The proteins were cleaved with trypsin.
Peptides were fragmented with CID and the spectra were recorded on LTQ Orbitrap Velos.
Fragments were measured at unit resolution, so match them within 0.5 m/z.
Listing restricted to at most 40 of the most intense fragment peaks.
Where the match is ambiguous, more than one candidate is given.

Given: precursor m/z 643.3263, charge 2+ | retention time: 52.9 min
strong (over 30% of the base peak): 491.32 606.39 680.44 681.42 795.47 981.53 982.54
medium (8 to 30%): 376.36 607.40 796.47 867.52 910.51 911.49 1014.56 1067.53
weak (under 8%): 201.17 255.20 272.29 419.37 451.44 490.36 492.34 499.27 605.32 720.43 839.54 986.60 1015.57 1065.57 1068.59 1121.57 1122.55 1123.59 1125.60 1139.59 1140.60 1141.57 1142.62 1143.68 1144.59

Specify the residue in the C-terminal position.
Arginine, i.e. R.

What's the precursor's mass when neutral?
The value is 1284.638 Da, the product of (m/z − 1.00728) and 2.

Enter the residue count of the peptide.
Number of residues: 9.

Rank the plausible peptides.
* [iTRAQ8plex]-ADDGGFFPR	firm, 99%

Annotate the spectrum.
255.20 [y2-NH3], 272.29 [y2], 376.36 [b1], 419.37 [y3], 491.32 [b2], 492.34 [b2 M+1], 605.32 [y5-H2O], 606.39 [b3], 607.40 [b3 M+1], 680.44 [y6], 681.42 [y6 M+1], 720.43 [b5], 795.47 [y7], 796.47 [y7 M+1], 839.54 [a6], 867.52 [b6], 910.51 [y8], 911.49 [y8 M+1], 986.60 [a7], 1014.56 [b7], 1015.57 [b7 M+1]

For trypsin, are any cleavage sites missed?
Zero.